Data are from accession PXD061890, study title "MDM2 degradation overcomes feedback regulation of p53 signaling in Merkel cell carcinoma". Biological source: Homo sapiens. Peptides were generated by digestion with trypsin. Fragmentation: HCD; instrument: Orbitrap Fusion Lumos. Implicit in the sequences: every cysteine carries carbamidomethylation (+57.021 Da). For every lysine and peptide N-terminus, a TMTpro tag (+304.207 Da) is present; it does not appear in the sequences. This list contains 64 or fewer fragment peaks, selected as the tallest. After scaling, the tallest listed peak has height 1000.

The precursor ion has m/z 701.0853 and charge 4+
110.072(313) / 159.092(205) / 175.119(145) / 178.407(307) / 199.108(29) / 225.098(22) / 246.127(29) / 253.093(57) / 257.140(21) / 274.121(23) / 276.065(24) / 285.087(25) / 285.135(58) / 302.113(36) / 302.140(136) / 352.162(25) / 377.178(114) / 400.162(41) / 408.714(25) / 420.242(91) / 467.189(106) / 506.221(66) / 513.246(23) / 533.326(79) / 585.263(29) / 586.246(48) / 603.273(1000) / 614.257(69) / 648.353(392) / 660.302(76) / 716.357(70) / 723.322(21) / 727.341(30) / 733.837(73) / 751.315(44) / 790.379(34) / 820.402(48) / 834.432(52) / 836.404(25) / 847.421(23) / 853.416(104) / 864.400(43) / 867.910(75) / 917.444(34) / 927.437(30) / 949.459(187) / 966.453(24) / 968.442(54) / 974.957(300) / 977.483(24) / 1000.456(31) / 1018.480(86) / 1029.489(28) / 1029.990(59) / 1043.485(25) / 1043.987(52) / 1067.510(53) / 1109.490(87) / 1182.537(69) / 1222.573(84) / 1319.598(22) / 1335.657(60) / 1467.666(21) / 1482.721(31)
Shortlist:
1. DLDWDCLIFHDVDHIPESDR | very strong, 99%
Modifications: only the fixed ones
Calculated mass: 2800.3087 Da
Mass error: +1.2 ppm
Cleavages seen: 18 of 19
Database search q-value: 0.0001
Protein: Beta-1,4-galactosyltransferase 5 (B4GALT5, O43286)
Location: 224-243
Organism: Homo sapiens
Residues whose order the peaks leave open: S18-D19
Annotated peaks: 175.12: y1 | 377.18: y3 | 506.22: y4 | 603.27: y5 | 302.14: y5²⁺ | 716.36: y6 | 853.42: y7 | 968.44: y8 | 1067.51: y9 | 1182.54: y10 | 1319.60: y11 | 660.30: y11²⁺ | 733.84: y12²⁺ | 790.38: y13²⁺ | 420.24: b1 | 533.33: b2 | 648.35: b3 | 834.43: b4 | 949.46: b5 | 1109.49: b6 | 1222.57: b7 | 1335.66: b8 | 1482.72: b9 | 867.91: b11²⁺ | 917.44: b12²⁺ | 974.96: b13²⁺ | 1043.49: b14²⁺ | 585.26: y5-H2O | 586.25: y5-NH3 | 225.10: HD-CO internal | 246.13: CL-CO internal | 253.09: HD internal | 257.14: FH-CO internal | 274.12: CL internal | 276.07: DC internal | 285.14: FH internal | 302.11: DW internal | 352.16: HDV internal | 400.16: FHD internal | 467.19: HDVD internal | 513.25: IFHD internal | 110.07: Imm-H | 159.09: Imm-W | 1043.99: b14²⁺ isotope